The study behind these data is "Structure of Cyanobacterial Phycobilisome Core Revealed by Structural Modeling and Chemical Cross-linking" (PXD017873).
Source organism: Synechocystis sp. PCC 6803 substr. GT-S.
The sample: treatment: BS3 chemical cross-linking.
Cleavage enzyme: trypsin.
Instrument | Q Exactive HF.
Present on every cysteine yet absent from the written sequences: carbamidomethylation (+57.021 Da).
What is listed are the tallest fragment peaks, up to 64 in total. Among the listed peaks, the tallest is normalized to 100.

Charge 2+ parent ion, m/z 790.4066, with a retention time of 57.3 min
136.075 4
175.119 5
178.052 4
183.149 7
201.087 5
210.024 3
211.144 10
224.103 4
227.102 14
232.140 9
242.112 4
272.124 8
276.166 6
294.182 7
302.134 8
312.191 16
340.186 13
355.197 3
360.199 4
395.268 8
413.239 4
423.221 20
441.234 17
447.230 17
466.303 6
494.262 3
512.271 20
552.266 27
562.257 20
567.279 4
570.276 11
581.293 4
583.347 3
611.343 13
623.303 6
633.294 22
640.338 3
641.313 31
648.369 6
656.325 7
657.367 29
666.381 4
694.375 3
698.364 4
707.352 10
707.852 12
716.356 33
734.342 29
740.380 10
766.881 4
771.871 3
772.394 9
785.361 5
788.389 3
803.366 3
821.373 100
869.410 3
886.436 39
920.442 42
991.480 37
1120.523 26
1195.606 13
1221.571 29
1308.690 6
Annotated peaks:
175.12 y1
276.17 y2
657.37 y6
772.39 y7
886.44 y8
1195.61 y11
1308.69 y12
201.09 b2
272.12 b3
694.38 b7
640.34 y6-NH3
869.41 y8-NH3
666.38 a7
Top candidate: EAALD[-18.0106]IVNDPNGITR - highly likely
PTMs: dehydration on D5
Chemical formula: C67H110N20O24
Calculated monoisotopic mass: 1578.8002 Da
Error: -1.0 ppm
Intensity explained: 16%
Backbone bonds with an ion: 8 of 14
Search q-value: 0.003
Source protein: C-phycocyanin beta subunit (cpcB, Q54714)
Position in protein: 136-150